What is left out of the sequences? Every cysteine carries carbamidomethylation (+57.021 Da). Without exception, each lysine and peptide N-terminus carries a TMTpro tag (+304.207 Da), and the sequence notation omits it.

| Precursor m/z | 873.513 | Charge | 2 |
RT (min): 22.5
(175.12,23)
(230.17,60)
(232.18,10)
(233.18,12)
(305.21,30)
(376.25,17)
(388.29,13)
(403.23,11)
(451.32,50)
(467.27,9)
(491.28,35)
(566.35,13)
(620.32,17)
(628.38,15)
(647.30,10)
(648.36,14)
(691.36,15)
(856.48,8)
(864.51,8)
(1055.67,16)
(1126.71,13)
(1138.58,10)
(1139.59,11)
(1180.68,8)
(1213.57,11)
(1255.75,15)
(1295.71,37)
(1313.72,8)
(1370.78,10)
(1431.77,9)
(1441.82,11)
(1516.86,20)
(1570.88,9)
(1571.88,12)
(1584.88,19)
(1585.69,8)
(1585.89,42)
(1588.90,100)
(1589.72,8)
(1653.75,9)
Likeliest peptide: ADEAGKDK
Match probability: 99%
Formula: C57[13C]21H131N13[15N]6O24; Intensity explained: 41%; Bond coverage: 6 of 7; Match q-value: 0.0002; Protein: A-kinase anchor protein 12 (AKAP12, Q02952); Residues: 714-721; Taxon: Homo sapiens; Precursor neutral mass: 1745.011 Da; Order taken from the database: G5-K6
Peaks accounted for:
  451.32 y1
  566.35 y2
  1055.67 y4
  1126.71 y5
  1255.75 y6
  628.38 y6++
  1370.78 y7
  376.25 b1
  491.28 b2
  620.32 b3
  691.36 b4
  1180.68 b6
  1295.71 b7
  648.36 b7++
  864.51 p-H2O++
  305.21 tag ion

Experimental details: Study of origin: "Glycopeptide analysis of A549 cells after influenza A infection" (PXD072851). Experimental condition: organism: Homo sapiens; influenza A virus; strain: A549; material: cells; fraction: F13. Protease: trypsin. Precursor fragmentation: HCD.